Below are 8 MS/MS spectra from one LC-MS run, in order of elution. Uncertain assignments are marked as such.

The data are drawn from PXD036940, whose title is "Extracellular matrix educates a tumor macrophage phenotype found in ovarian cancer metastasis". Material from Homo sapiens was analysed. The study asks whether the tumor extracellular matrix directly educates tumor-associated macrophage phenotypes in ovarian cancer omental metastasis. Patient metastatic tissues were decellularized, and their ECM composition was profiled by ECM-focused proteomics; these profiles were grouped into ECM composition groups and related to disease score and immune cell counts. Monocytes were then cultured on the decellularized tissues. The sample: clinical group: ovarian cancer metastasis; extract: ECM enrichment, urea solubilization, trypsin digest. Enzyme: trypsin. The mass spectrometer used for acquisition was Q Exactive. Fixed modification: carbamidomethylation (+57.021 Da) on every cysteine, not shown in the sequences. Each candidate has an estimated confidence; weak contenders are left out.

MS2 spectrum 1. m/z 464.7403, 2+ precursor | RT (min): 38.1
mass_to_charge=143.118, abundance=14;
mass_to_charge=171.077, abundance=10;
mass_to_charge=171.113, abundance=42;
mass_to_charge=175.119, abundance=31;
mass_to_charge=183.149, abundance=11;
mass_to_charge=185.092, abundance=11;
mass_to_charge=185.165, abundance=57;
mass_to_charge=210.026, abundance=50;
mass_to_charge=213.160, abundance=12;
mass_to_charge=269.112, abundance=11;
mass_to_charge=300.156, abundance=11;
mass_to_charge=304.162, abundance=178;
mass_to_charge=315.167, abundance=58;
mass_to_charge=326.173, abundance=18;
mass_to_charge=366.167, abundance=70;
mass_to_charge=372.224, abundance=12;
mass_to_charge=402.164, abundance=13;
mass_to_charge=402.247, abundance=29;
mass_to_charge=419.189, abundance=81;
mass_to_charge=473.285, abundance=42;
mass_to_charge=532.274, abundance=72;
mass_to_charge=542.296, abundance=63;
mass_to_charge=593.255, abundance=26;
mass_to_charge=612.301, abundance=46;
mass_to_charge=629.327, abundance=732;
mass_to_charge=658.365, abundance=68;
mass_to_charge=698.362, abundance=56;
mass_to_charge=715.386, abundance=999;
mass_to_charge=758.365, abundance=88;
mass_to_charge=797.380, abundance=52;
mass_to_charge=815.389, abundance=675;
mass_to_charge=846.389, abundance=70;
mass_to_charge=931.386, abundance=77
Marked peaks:
* 175.119 = y1
* 304.162 = y2
* 419.189 = y3
* 532.274 = y4
* 629.327 = y5
* 315.167 = y5++
* 758.365 = y6
* 815.389 = y7
* 171.113 = b2
* 300.156 = b3
* 402.164 = y3-NH3
* 612.301 = y5-NH3
* 797.380 = y7-H2O
* 143.118 = a2
* 326.173 = PID internal
Possible sequences:
#1 IGEPIDER (confidence 0.99)

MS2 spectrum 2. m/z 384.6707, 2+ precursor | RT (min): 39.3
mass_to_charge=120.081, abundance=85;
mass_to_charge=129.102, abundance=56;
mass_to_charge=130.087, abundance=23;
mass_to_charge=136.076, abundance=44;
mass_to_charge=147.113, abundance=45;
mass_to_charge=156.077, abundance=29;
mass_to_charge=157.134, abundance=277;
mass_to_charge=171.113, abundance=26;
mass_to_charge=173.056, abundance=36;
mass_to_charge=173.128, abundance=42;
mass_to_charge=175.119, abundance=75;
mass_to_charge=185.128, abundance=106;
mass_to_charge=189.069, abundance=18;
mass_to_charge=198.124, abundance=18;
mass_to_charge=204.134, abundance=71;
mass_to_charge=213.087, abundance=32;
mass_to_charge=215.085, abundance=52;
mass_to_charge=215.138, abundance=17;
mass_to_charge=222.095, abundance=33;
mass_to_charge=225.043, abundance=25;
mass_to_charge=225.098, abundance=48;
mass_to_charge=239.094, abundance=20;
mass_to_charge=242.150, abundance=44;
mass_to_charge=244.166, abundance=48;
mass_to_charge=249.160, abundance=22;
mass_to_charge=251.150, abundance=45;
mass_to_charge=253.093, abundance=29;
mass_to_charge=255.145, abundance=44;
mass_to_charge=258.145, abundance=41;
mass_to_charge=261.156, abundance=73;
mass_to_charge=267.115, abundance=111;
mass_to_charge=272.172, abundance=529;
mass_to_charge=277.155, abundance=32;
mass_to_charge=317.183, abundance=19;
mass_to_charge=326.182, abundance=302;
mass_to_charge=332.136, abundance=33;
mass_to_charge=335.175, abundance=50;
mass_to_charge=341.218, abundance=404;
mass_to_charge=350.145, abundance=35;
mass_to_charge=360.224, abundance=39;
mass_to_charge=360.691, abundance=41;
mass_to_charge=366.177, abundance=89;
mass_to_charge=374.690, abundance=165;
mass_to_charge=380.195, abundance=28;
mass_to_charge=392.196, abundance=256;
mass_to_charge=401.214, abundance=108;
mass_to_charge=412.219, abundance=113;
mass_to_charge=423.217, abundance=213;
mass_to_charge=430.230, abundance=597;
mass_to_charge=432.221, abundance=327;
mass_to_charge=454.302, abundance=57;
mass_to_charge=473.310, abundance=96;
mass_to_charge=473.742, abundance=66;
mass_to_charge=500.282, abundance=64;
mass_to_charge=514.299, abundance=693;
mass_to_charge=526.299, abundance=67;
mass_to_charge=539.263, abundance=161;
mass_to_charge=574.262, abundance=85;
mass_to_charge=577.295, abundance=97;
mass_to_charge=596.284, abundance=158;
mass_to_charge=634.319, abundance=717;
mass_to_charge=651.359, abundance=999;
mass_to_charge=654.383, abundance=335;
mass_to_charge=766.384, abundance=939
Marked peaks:
* 147.113 = y1
* 204.134 = y2
* 335.175 = y3
* 392.196 = y4
* 539.263 = y5
* 596.284 = y6
* 173.056 = b2
* 129.102 = y1-H2O
* 130.087 = y1-NH3
* 120.081 = Imm-F
Possible sequences:
#1 DGGFGMGK (confidence 0.90)

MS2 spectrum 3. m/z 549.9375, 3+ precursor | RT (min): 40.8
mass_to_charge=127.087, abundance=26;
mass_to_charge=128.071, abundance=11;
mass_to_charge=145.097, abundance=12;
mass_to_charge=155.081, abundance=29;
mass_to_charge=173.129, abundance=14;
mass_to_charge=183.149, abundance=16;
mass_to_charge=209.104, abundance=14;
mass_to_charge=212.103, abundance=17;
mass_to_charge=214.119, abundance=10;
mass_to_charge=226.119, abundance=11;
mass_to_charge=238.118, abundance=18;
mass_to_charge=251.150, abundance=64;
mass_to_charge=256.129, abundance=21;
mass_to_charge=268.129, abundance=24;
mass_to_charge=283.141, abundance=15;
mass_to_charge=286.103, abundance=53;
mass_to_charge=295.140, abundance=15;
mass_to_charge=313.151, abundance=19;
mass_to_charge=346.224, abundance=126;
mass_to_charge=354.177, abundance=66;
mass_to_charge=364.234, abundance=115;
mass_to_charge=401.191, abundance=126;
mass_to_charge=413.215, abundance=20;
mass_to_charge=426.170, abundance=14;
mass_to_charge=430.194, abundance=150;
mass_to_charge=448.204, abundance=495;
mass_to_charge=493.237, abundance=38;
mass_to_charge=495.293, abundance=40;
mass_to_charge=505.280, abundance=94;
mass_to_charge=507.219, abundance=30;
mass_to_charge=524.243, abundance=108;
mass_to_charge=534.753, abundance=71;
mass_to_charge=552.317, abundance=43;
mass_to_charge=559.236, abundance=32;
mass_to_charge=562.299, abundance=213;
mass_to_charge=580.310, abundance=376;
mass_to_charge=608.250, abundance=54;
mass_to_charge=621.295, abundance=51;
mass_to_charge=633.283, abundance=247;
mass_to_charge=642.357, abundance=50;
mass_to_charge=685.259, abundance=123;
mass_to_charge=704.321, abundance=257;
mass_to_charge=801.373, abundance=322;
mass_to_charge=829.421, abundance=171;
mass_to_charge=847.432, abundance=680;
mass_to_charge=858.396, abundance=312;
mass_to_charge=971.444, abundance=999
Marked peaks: no ion series assigned
Possible sequences: none found

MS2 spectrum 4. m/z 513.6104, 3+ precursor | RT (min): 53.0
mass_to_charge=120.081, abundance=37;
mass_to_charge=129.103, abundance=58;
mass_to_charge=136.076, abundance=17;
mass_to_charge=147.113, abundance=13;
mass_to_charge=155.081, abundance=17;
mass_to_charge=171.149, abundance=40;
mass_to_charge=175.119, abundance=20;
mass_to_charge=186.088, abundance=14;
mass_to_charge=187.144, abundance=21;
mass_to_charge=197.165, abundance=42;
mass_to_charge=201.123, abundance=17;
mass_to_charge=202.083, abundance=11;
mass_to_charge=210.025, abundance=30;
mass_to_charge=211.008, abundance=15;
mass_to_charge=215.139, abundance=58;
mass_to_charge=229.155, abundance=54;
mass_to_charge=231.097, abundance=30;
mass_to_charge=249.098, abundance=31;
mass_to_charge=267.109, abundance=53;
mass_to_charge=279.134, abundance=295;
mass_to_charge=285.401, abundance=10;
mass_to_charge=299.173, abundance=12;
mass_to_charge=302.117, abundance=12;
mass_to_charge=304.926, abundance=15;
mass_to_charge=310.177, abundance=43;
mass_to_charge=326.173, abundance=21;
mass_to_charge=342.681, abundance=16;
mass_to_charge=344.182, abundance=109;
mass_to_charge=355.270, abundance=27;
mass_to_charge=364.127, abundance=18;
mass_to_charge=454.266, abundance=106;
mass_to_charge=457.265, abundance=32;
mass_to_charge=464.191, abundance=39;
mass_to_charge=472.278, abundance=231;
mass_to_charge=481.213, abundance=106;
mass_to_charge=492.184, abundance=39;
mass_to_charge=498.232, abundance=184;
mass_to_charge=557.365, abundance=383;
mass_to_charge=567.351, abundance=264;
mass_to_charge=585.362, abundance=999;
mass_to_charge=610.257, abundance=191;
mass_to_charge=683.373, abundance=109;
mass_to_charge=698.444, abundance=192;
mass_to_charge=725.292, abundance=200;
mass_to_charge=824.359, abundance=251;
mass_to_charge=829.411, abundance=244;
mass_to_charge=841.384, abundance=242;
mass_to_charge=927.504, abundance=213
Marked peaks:
* 498.232 = y4
* 841.384 = y7
* 472.278 = b4
* 585.362 = b5
* 698.444 = b6
* 824.359 = y7-NH3
* 454.266 = b4-H2O
* 567.351 = b5-H2O
* 557.365 = a5
* 187.144 = LT-CO internal
* 215.139 = LT internal
* 231.097 = TE internal
* 249.098 = HE-H2O internal
* 267.109 = HE internal
* 326.173 = LTE-H2O internal
* 344.182 = LTE internal
* 457.265 = LTEI internal
* 481.213 = NTQH internal
Possible sequences:
#1 KLTEIINTQHENV (confidence 0.90)

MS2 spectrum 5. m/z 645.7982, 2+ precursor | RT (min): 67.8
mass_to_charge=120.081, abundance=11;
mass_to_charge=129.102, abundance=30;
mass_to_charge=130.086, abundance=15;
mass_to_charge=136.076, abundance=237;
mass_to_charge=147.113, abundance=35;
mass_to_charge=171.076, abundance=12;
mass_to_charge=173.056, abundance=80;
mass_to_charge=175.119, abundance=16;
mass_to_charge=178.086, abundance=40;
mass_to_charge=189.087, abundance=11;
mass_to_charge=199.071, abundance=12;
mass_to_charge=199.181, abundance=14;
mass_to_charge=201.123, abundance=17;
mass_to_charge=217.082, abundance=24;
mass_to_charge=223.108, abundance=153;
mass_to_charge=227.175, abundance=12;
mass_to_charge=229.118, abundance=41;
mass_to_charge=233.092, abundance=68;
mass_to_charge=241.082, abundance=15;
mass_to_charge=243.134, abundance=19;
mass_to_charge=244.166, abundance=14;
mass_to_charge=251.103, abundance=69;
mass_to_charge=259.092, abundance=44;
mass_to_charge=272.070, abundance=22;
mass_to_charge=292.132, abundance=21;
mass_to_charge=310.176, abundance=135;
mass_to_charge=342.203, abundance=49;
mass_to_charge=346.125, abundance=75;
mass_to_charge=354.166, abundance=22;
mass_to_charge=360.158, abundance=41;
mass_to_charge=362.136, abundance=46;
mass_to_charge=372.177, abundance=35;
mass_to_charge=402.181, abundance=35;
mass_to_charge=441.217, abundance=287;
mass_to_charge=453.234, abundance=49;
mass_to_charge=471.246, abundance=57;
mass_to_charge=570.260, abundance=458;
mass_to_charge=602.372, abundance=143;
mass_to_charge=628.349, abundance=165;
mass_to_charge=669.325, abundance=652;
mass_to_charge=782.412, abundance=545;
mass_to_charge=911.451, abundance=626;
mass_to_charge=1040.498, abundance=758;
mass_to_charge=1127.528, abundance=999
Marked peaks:
* 147.113 = y1
* 310.176 = y2
* 441.217 = y3
* 570.260 = y4
* 669.325 = y5
* 782.412 = y6
* 911.451 = y7
* 1040.498 = y8
* 1127.528 = y9
* 251.103 = b2
* 129.102 = y1-H2O
* 130.086 = y1-NH3
* 233.092 = b2-H2O
* 362.136 = b3-H2O
* 223.108 = a2
* 189.087 = SE-CO internal
* 199.071 = SE-H2O internal
* 201.123 = VE-CO internal
* 217.082 = SE internal
* 229.118 = VE internal
* 241.082 = EE-H2O internal
* 243.134 = EI internal
* 259.092 = EE internal
* 342.203 = EIV internal
* 346.125 = SEE internal
* 354.166 = EEI-H2O internal
* 360.158 = VEM internal
* 372.177 = EEI internal
* 471.246 = EEIV internal
* 136.076 = Imm-Y
Possible sequences:
#1 YSEEIVEMYK (confidence 0.99)

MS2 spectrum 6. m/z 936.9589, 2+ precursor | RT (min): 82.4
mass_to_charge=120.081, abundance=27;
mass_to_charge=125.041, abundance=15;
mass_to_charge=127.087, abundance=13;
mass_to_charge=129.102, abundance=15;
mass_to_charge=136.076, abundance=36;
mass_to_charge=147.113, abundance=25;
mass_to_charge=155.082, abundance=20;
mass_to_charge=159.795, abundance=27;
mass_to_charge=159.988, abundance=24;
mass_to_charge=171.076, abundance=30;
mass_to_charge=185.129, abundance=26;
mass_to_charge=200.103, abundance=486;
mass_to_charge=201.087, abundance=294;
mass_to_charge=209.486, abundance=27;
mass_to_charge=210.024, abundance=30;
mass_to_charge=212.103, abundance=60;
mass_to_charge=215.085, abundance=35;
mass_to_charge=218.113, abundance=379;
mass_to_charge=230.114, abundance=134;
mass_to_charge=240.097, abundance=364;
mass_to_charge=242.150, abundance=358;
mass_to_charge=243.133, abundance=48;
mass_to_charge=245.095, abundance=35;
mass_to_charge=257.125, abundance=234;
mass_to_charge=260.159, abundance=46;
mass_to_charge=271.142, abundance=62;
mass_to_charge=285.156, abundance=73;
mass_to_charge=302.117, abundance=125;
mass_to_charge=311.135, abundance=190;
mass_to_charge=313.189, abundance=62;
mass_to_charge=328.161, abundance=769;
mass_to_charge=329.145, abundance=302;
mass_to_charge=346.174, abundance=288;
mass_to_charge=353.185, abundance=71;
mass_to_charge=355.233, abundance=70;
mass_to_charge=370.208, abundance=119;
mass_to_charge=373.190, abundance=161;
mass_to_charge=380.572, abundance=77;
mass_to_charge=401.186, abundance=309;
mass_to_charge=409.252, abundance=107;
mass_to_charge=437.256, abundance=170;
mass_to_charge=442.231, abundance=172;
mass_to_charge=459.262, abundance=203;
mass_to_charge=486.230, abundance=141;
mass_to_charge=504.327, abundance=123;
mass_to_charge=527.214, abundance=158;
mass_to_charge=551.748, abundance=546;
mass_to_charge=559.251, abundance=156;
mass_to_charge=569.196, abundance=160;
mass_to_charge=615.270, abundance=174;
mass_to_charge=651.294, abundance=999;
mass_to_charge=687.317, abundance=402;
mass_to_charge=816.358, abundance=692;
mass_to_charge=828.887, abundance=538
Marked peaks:
* 218.113 = y2
* 346.174 = y3
* 459.262 = y4
* 155.082 = b2
* 302.117 = b3
* 401.186 = b4
* 559.251 = b6
* 687.317 = b7
* 816.358 = b8
* 200.103 = y2-H2O
* 201.087 = y2-NH3
* 328.161 = y3-H2O
* 329.145 = y3-NH3
* 442.231 = y4-NH3
* 127.087 = a2
* 373.190 = a4
* 271.142 = AQA internal
* 313.189 = QAI internal
* 355.233 = ILQ internal
* 370.208 = LQQ internal
Possible sequences:
#1 GPM[Oxidation]VSAQESQAQAILQQA (confidence 0.55)
#2 GP[Oxidation]MVSAQESQAQAILQQA (confidence 0.45)
The site of the modification is ambiguous.

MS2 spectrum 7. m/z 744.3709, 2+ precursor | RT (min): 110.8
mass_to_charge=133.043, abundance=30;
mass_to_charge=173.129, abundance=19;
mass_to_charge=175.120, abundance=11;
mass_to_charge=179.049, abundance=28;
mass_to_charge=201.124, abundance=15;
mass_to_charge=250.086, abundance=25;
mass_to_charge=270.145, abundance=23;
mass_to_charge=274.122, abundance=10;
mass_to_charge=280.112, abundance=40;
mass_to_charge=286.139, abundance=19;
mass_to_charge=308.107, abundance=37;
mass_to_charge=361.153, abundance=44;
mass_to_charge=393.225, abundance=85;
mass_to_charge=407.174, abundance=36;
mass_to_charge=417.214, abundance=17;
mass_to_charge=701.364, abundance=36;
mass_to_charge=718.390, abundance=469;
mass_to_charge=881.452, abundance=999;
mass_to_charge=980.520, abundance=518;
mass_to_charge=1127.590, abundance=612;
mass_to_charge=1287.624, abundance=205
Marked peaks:
* 175.120 = y1
* 393.225 = y3
* 718.390 = y6
* 881.452 = y7
* 980.520 = y8
* 1127.590 = y9
* 1287.624 = y10
* 201.124 = b2
* 361.153 = b3
* 701.364 = y6-NH3
* 173.129 = a2
* 274.122 = LC internal
* 280.112 = CF-CO internal
* 308.107 = CF internal
* 407.174 = CFV internal
* 133.043 = Imm-C(cam)
Possible sequences:
#1 SLCFVYPLDFAR (confidence 0.99)

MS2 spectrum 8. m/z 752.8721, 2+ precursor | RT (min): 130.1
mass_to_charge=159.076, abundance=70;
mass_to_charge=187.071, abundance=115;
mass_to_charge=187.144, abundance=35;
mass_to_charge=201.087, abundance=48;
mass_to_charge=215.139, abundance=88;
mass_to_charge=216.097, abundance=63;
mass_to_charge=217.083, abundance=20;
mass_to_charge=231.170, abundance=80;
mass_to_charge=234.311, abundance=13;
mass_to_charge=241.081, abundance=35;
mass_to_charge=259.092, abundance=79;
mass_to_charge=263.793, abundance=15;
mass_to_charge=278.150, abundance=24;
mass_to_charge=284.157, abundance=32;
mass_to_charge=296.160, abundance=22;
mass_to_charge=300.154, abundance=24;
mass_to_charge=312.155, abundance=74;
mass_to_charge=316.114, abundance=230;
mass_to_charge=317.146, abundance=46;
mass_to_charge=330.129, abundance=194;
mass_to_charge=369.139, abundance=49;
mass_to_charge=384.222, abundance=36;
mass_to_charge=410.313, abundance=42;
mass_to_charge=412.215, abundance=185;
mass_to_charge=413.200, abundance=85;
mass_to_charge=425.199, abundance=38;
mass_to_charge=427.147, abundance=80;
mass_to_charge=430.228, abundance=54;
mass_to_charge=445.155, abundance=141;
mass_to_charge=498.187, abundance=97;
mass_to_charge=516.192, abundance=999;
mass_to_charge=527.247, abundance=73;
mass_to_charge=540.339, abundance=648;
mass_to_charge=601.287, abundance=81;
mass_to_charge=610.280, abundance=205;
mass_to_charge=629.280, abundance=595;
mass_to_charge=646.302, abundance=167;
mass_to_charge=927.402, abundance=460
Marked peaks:
* 231.170 = y2
* 187.071 = b2
* 316.114 = b3
* 445.155 = b4
* 516.192 = b5
* 629.280 = b6
* 427.147 = b4-H2O
* 498.187 = b5-H2O
* 927.402 = b9-H2O
* 159.076 = a2
* 601.287 = a6
* 187.144 = TI-CO internal
* 201.087 = AE internal
* 215.139 = TI internal
* 216.097 = SQ internal
* 217.083 = DT internal
* 241.081 = EE-H2O internal
* 259.092 = EE internal
* 317.146 = SQT internal
* 330.129 = AEE internal
* 430.228 = ISQT internal
Possible sequences:
#1 DAEEAISQTIDTIV (confidence 0.90)